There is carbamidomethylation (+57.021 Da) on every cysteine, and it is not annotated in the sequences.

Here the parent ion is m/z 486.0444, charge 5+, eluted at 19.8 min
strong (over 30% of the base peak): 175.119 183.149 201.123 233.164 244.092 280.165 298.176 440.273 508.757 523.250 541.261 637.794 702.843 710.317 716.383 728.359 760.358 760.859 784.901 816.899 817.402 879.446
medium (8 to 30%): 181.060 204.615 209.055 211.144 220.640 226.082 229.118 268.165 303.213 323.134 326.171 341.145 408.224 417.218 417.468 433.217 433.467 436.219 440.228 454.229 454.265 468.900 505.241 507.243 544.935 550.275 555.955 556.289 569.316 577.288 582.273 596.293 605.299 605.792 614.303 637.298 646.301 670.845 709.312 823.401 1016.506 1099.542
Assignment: ENPISVGPLDLQM(+15.99)HYFEHKR, high
Monoisotopic mass: 2425.1849 Da | Precursor error: +0.3 ppm | Share of listed intensity explained: 80% | Protein's organism: Acetivibrio thermocellus | Stretches of unproven order: E1-N2
Identified fragments: 175.119 is y(1), 183.149 is int(PI-CO), 201.123 is int(IS), 211.144 is int(PI), 220.640 is y(3)(2+), 226.082 is b(2)-H2O, 229.118 is int(LD), 244.092 is b(2), 268.165 is int(GPL), 280.165 is int(PIS-H2O), 298.176 is int(PIS), 303.213 is y(2), 323.134 is b(3)-H2O, 326.171 is int(PLD), 341.145 is b(3), 436.219 is b(4)-H2O, 440.228 is y(6)(2+), 440.273 is y(3), 454.229 is b(4), 454.265 is int(PISVG), 468.900 is y(10)(3+), 507.243 is y(11)(3+), 508.757 is y(7)(2+), 523.250 is b(5)-H2O, 541.261 is b(5), 544.935 is y(12)(3+), 550.275 is y(8)-CH4SO(2+), 569.316 is y(4), 577.288 is y(13)(3+), 582.273 is y(8)(2+), 596.293 is y(14)(3+), 614.303 is y(9)-CH4SO(2+), 637.298 is y(9)-H2O(2+), 637.794 is y(9)-NH3(2+), 646.301 is y(9)(2+), 670.845 is y(10)-CH4SO(2+), 702.843 is y(10)(2+), 716.383 is y(5), 728.359 is y(11)-CH4SO(2+), 760.358 is y(11)(2+), 760.859 is y(11)(2+)+i, 784.901 is y(12)-CH4SO(2+), 816.899 is y(12)(2+), 817.402 is y(12)(2+)+i, 879.446 is y(6), 1016.506 is y(7), 1099.542 is y(8)-CH4SO

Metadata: Sample details: organism: SEM1b microbial consortium (Ruminiclostridium thermocellum, Coprothermobacter proteolyticus, Methanothermobacter thermautotrophicus and others); material: cells from culture; medium: spruce cellulose medium; time: 18 h. Cleavage enzyme: trypsin. Fragmentation by HCD; spectra measured on Q Exactive.